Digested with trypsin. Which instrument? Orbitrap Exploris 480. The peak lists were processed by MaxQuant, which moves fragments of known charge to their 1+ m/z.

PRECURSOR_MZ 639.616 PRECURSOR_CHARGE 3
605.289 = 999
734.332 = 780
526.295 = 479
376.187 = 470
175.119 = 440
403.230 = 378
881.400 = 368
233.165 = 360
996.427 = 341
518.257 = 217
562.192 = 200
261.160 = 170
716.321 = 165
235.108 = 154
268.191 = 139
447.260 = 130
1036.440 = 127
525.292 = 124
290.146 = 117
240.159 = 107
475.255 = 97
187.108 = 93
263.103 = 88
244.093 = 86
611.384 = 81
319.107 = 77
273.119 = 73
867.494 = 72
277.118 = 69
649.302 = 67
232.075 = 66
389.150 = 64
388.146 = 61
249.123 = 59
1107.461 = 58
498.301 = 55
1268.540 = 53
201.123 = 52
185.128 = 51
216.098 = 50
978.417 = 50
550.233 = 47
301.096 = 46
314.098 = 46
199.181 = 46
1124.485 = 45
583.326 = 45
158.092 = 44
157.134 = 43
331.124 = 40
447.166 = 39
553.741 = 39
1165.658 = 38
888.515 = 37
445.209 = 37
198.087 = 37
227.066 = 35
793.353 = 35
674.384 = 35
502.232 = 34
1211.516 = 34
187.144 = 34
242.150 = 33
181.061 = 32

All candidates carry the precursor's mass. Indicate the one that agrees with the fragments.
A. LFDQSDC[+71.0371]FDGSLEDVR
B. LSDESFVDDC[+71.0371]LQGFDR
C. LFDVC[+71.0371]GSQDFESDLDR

C

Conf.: strong, 90%
Peak identities:
mz,ion
175.119,y1 +R
290.146,y2 +D
403.230,y3 +L
518.257,y4 +D
605.289,y5 +S
734.332,y6 +E
881.400,y7 +F
996.427,y8 +D
1124.485,y9 +Q
1211.516,y10 +S
1268.540,y11 +G
261.160,b2 +LF
376.187,b3 +D
475.255,b4 +V
649.302,b5 +C[+71.0371]
793.353,b7 +GS
1036.440,b9 +QD
158.092,y1-NH3
273.119,y2-NH3
716.321,y6-H2O
978.417,y8-H2O
1107.461,y9-NH3
553.741,y9-H2O^2
233.165,a2
447.260,a4
198.087,internal SQ-H2O
216.098,internal SQ
232.075,internal C[+71.0371]G
235.108,internal FD-CO
244.093,internal QD
249.123,internal FE-CO
263.103,internal FD
277.118,internal FE
301.096,internal C[+71.0371]GS-H2O
319.107,internal C[+71.0371]GS
331.124,internal SQD
388.146,internal GSQD
389.150,internal DVC[+71.0371]
447.166,internal C[+71.0371]GSQ